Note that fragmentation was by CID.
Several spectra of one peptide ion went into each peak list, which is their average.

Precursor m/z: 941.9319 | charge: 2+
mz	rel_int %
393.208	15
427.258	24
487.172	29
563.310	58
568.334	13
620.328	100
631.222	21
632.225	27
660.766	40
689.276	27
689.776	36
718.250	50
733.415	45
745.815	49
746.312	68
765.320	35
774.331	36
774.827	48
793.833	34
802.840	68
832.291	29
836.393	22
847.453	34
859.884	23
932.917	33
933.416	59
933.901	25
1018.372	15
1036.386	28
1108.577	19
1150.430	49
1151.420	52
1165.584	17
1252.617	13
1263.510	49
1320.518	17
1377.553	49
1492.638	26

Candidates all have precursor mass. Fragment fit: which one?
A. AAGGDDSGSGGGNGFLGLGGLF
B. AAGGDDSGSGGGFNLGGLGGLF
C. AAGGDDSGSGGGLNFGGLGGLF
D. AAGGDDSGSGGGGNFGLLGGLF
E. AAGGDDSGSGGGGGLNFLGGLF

Answer: B (AAGGDDSGSGGGFNLGGLGGLF).

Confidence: confident
Matched peaks:
| m/z | ion |
|---|---|
| 393.208 | y4 |
| 487.172 | b6 |
| 563.310 | y6 |
| 620.328 | y7 |
| 631.222 | b8 |
| 718.250 | b9 |
| 733.415 | y8 |
| 832.291 | b11 |
| 847.453 | y9 |
| 932.917 | prec-H2O++ |
| 933.416 | prec-NH3++ |
| 1018.372 | b13-H2O |
| 1036.386 | b13 |
| 1108.577 | y12 |
| 1150.430 | b14 |
| 1151.420 | b14 iso1 |
| 1165.584 | y13 |
| 1252.617 | y14 |
| 1263.510 | b15 |
| 1320.518 | b16 |
| 1377.553 | b17 |